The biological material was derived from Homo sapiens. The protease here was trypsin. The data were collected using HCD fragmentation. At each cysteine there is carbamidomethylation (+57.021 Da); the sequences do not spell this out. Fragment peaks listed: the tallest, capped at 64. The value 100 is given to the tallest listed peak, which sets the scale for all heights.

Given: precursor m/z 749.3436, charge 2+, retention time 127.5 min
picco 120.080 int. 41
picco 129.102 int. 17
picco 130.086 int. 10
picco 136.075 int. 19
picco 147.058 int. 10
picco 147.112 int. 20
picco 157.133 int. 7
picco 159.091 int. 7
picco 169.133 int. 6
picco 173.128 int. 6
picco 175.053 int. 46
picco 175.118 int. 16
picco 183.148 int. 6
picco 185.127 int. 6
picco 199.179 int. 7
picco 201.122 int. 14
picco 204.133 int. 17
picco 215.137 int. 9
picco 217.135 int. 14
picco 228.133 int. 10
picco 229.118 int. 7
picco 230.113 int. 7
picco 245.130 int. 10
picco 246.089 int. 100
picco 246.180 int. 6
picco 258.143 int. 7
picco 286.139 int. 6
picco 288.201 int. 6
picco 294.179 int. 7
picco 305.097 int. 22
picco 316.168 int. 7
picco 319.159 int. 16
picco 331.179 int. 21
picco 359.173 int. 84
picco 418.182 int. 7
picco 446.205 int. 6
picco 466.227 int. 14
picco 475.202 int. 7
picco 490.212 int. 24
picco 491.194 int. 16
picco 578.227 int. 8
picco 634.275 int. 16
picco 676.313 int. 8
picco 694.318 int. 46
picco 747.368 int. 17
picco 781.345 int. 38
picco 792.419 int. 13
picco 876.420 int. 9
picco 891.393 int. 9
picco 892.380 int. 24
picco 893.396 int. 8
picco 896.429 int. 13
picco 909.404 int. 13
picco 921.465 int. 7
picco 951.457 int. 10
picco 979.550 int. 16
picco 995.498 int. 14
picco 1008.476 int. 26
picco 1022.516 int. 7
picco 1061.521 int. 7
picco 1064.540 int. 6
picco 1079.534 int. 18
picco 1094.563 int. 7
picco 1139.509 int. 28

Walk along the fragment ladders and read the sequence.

Neutral mass 1496.673 Da (precursor m/z 749.3436, 2+).

y series read C-terminus first; origin at water plus a proton (19.018):
y1 147.112: +128.094 = K
y2 204.133: +57.021 = G
y3 319.159: +115.026 = D
y4 466.227: +147.068 = F
y6 694.318: +228.091 = a gap that may be M + P, or N + N (this step gives no order)
y7 781.345: +87.027 = S
y8 909.404: +128.059 = Q
y9 1008.476: +99.072 = V
y10 1139.509: +131.033 = M
Subtract the last y ion from the whole peptide (MH+): 358.17 = residues left unassigned

b ladder as read from the N-terminus, with a proton (1.007) as the base:
b? 175.053: +174.046 = a gap consistent with S + S
b? 246.089: +71.036 = A
b? 359.173: +113.084 = L/I
b? 490.212: +131.039 = M

Partial sequence: [174.046 Da]ALMVQS[228.091 Da]FDGK. I and L are not distinguished.

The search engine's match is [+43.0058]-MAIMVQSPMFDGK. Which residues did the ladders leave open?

174.046 Da is [+43.0058]-M, whose residues add up to 174.046.
228.091 Da is PM, whose residues add up to 228.093.
Calculated mass 1496.683 Da; observed 1496.673 Da.

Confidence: 0.99
Interpreted peaks:
147.11  y1+
204.13  y2+
319.16  y3+
466.23  y4+
694.32  y6+
781.35  y7+
909.40  y8+
1008.48  y9+
1139.51  y10+
175.05  b1+
246.09  b2+
359.17  b3+
490.21  b4+
129.10  y1-H2O+
130.09  y1-NH3+
676.31  y6-H2O+
891.39  y8-H2O+
892.38  y8-NH3+
446.21  y8-H2O++
147.06  a1+
331.18  a3+
157.13  AI-CO internal
185.13  AI internal
217.14  IM-CO internal
228.13  VQ internal
245.13  IM internal
316.17  AIM internal
491.19  PMFD internal
120.08  Imm-F